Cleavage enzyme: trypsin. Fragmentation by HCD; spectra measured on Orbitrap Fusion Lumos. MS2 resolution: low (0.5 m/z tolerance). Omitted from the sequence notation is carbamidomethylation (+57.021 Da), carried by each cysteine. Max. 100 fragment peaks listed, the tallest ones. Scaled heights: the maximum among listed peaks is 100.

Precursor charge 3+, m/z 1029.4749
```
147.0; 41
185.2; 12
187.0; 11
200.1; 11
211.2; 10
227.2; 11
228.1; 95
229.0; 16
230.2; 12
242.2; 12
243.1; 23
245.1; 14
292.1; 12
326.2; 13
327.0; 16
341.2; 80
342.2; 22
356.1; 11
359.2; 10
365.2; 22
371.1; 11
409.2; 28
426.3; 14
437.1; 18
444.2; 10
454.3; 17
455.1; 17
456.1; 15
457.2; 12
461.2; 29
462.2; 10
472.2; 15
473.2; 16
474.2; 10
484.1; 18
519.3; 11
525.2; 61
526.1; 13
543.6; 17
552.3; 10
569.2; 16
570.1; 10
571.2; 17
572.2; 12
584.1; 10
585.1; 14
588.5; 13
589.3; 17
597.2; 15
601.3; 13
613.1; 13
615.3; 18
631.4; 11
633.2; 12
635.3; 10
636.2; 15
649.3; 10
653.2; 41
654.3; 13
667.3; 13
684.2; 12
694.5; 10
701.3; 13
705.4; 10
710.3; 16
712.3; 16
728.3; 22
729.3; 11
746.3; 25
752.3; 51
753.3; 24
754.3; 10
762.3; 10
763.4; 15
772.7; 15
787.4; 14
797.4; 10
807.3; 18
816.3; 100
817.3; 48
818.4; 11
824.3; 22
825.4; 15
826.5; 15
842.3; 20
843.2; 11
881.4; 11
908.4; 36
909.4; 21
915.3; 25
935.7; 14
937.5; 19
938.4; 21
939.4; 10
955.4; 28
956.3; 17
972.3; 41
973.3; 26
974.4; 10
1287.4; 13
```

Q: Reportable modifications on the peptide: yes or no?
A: Yes, this peptide carries oxidation on M25.

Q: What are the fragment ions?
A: 147.0: y1 +K; 365.2: y3 +M[+15.9949]A; 525.2: y4 +C; 653.2: y5 +Q; 816.3: y6 +Y; 915.3: y7 +V; 972.3: y8 +G; 1287.4: y11 +ADE; 772.7: y13^2 +QE; 228.1: b2 +LN; 341.2: b3 +L; 454.3: b4 +L; 569.2: b5 +D; 684.2: b6 +D; 842.3: b8 +GT; 636.2: y5-NH3; 552.3: b5-NH3; 667.3: b6-NH3; 824.3: b8-H2O; 937.5: b9-H2O; 426.3: a4; 200.1: a2 or y2-H2O; 955.4: b9 or y8-NH3; 526.1: y4 iso1; 654.3: y5 iso1; 817.3: y6 iso1; 843.2: b8 iso1; 973.3: y8 iso1

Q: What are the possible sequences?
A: LNLLDDGTLMIQNTQEADEGVYQCM[+15.9949]AK [99%]

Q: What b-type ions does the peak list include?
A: b2, b3, b4, b5, b6 and b8.